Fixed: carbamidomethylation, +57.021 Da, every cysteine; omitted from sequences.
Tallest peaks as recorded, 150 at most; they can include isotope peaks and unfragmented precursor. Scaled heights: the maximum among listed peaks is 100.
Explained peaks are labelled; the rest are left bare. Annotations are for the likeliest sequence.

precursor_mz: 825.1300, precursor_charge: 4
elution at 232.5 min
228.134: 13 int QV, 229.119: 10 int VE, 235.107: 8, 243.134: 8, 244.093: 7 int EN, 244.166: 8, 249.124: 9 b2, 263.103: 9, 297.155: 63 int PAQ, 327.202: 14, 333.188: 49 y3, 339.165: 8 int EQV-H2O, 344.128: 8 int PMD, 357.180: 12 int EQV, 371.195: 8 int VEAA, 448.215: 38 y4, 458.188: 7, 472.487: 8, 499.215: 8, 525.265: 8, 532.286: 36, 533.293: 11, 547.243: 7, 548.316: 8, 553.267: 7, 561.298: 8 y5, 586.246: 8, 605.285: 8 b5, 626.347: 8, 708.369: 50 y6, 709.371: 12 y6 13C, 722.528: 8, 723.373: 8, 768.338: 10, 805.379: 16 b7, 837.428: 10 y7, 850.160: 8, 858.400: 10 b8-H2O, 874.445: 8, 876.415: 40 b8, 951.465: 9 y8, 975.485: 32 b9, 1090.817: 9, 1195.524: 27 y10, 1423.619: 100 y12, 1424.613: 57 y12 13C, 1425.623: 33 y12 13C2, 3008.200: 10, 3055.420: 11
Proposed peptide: FTEQVEAAVEALSSDPAQPMDENEFIDASR with an M+1 precursor
Estimated confidence: 0.90
Other candidates: none found
Formula: C140H214N36O54S | Calculated monoisotopic mass: 3295.4827 Da | Share of listed intensity explained: 73% | Protein's organism: Homo sapiens | Measured neutral mass: 3296.491 Da (M+1 peak) | Residues the ladder does not order: F1-T2, E3-V5, E6-A7, E10-Q18, P19-M20, D21-E22, A28-R30

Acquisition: Organism of origin: Homo sapiens. Recorded for this sample: material: colon mucosa biopsy (sigmoid); clinical group: ulcerative colitis (non-inflamed tissue); method: nanoLC C18, Q Exactive Plus, positive DDA, label-free. The peptides come from proteins digested with trypsin. Fragmentation by HCD.